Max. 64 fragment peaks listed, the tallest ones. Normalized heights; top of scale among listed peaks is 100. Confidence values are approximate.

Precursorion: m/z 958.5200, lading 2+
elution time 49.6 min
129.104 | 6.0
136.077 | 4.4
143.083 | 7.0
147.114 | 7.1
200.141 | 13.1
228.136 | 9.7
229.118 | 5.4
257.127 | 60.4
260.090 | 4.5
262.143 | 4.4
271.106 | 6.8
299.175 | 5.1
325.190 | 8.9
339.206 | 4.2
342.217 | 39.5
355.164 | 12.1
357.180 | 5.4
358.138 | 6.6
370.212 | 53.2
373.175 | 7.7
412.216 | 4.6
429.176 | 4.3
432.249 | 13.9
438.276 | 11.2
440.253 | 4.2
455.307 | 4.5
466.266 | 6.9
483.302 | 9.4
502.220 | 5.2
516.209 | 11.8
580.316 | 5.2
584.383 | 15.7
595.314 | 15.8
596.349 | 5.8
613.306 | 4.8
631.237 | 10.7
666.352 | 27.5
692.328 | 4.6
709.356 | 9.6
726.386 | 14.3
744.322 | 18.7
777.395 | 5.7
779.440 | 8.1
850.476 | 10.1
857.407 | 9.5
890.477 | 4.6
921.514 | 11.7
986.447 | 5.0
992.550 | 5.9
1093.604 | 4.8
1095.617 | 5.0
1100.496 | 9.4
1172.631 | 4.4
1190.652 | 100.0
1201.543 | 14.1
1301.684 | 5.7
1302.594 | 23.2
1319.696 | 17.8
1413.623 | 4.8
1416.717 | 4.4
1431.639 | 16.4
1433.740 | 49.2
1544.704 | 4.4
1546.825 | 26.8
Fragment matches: 129.104 [y_1-H2O]; 136.077 [Y immonium]; 147.114 [y_1]; 262.143 [y_2]; 357.180 [internal INE]; 432.249 [y_4]; 595.314 [y_5]; 666.352 [y_6]; 779.440 [y_7]; 850.476 [y_8]; 921.514 [y_9]; 992.550 [y_10]; 1093.604 [y_11]; 1172.631 [y_12-H2O]; 1190.652 [y_12]; 1301.684 [y_13-H2O]; 1319.696 [y_13]; 1416.717 [y_14-NH3]; 1433.740 [y_14]; 1546.825 [y_15]
Best match: LR[+0.9840]VINEPTAAALAYGLDK
Reliability: very likely
Molecular formula: C86H142N22O27; Precursor error: -8.4 ppm; Share of listed intensity explained: 40%; Bond coverage: 14 of 17; From protein: Stress-70 protein, mitochondrial (HSPA9, P38646); Position in protein: 217-234; Protein's organism: Homo sapiens; Neutral mass: 1915.025 Da; Residues the ladder does not order: L1-V3, G15-L16

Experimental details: Organism(s): Homo sapiens. The spectra were recorded with HCD fragmentation.